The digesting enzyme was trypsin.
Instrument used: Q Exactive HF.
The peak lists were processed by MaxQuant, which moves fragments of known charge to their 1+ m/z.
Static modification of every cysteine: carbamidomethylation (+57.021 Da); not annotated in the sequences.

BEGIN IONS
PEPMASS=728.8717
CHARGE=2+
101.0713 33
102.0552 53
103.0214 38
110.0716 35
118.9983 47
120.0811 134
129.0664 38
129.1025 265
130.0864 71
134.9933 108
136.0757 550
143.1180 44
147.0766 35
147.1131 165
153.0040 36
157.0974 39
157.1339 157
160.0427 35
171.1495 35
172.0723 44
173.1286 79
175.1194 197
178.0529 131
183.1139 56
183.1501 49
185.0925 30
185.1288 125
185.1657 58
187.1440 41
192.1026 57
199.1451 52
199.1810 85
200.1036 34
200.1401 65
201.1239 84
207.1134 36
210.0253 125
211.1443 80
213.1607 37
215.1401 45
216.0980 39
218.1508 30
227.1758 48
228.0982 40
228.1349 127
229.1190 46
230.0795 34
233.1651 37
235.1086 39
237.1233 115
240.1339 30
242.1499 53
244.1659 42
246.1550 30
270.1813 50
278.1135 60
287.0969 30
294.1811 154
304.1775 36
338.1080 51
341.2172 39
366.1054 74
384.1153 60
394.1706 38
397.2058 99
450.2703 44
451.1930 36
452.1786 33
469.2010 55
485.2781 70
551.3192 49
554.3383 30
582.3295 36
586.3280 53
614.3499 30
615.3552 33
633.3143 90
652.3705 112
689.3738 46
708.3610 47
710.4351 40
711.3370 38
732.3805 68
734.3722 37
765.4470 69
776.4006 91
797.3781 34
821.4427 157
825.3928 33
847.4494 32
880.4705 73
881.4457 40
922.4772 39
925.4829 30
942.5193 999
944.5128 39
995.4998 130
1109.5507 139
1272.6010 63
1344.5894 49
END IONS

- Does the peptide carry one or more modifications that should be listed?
  No, there is none to report.

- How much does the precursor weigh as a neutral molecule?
  Subtract 1.00728 from the m/z and multiply the result by 2: 1455.729 Da.

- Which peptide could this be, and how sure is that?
  LAYNDDITTGVFK
Conf.: confident

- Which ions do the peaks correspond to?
  120.0811 immonium F; 129.1025 y1-H2O; 130.0864 y1-NH3; 136.0757 immonium Y; 147.1131 y1; 157.1339 a2; 185.1288 b2; 294.1811 y2; 450.2703 y4; 551.3192 y5; 652.3705 y6; 765.4470 y7; 880.4705 y8; 995.4998 y9; 1109.5507 y10; 1272.6010 y11

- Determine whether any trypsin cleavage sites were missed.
  None present.